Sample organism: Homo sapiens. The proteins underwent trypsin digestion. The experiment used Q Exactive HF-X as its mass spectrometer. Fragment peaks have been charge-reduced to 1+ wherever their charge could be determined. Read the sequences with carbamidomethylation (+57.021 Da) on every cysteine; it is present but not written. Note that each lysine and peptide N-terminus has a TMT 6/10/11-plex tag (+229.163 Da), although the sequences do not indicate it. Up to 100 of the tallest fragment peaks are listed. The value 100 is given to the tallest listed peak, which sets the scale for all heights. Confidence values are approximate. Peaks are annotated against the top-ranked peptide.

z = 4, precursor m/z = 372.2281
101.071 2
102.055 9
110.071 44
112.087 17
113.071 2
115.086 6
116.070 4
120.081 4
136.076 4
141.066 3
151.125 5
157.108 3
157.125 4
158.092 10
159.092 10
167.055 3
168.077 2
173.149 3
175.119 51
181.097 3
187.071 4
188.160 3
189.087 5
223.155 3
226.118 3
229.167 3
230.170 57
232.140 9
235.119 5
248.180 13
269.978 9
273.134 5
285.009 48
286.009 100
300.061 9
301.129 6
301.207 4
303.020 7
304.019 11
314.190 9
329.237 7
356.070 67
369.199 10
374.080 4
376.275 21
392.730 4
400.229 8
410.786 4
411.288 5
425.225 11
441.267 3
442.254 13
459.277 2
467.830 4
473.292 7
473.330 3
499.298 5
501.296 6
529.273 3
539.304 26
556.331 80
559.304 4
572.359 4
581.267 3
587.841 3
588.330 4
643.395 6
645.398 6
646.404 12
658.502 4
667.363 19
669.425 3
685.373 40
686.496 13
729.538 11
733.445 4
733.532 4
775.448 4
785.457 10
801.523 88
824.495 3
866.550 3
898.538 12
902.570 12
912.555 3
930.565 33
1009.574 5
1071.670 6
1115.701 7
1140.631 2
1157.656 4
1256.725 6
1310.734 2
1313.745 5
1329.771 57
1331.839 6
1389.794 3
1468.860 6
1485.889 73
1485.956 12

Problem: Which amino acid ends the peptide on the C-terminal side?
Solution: That is arginine (R).

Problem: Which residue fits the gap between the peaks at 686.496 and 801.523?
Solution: With a residue mass of 115.027, aspartate (D) matches the gap of 115.027.

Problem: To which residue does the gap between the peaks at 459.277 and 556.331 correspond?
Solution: They sit 97.054 apart, and that matches proline (P) (residue mass 97.053).

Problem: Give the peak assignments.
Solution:
| m/z | ion |
|---|---|
| 175.119 | y1+ |
| 459.277 | y3+ |
| 556.331 | y4+ |
| 685.373 | y5+ |
| 1157.656 | y7+ |
| 329.237 | b1+ |
| 686.496 | b2+ |
| 801.523 | b3+ |
| 930.565 | b4+ |
| 157.108 | y1-H2O+ |
| 158.092 | y1-NH3+ |
| 314.190 | y2-NH3+ |
| 441.267 | y3-H2O+ |
| 442.254 | y3-NH3+ |
| 539.304 | y4-NH3+ |
| 667.363 | y5-H2O+ |
| 1140.631 | y7-NH3+ |
| 912.555 | b4-H2O+ |
| 658.502 | a2+ |
| 902.570 | a4+ |
| 1485.889 | p+ |
| 101.071 | immonium Q |
| 102.055 | immonium E |
| 112.087 | immonium R-NH3 |
| 230.170 | intact tag |

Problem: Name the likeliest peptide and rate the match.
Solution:
#1 VKDEPQRR: very strong

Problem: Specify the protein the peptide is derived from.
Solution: Non-histone chromosomal protein HMG-17 (HMGN2, P05204), residues 17 to 24 (shared; other genes: 1).

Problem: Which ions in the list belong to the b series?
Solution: b1, b2, b3 and b4.